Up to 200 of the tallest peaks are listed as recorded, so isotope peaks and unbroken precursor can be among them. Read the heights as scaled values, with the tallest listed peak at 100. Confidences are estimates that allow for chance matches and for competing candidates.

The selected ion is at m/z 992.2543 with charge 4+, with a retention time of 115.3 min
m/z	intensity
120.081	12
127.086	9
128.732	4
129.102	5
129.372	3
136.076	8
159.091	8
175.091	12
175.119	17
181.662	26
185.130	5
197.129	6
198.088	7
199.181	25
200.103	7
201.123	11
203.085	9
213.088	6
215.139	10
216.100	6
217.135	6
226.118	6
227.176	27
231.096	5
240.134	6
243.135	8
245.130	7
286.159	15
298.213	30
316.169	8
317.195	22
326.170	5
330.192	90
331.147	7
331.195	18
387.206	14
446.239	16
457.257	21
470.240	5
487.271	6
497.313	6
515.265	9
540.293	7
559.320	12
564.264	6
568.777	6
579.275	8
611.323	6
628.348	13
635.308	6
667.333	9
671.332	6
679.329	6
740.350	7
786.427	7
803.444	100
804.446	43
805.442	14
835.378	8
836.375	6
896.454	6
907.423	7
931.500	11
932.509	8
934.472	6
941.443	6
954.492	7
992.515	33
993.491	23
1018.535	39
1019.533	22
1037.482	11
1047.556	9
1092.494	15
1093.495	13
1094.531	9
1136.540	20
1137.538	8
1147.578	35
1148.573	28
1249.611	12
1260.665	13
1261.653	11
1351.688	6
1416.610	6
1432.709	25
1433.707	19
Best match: ILAMAQPDADGNRPDVVITEIGGTVGDIESQPFLEAAR
Estimated confidence: strong, 90%
Runners-up: none
Mods: none | Chemical formula: C171H277N47O59S | Intensity explained: 55% | Bonds covered: 13 of 37 | Measured neutral mass: 3964.988 Da | Residues the ladder does not order: M4-Q6, P7-V25, G26-D27, P32-F33
Fragment annotation: imm F at 120.081, int AM-CO at 175.091, y1 at 175.119, int LA at 185.130, int IT-H2O at 197.129, int SQ-H2O at 198.088, a2 at 199.181, int AQ at 200.103, int TV at 201.123, int AM at 203.085, int PD at 213.088, int IT at 215.139, int SQ at 216.100, int PF-CO at 217.135, int QP at 226.118, b2 at 227.176, int TE at 231.096, int EI at 243.135, int PF at 245.130, b3 at 298.213, int LAM at 316.169, y3 at 317.195, int MAQ at 331.147, int LAMA at 387.206, y4 at 446.239, y5 at 559.320, b6-NH3 at 611.323, b6 at 628.348, y7 at 803.444, y7 13C at 804.446, y8 at 931.500, y8 13C at 932.509, y9 at 1018.535, y9 13C at 1019.533, y10 at 1147.578, y10 13C at 1148.573, y11 at 1260.665, y13 at 1432.709, y13 13C at 1433.707

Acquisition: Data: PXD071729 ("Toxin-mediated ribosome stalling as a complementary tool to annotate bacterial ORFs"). The sample was sourced from Mycobacterium tuberculosis H37Rv. enzyme=trypsin. The peptides were measured on Orbitrap Eclipse.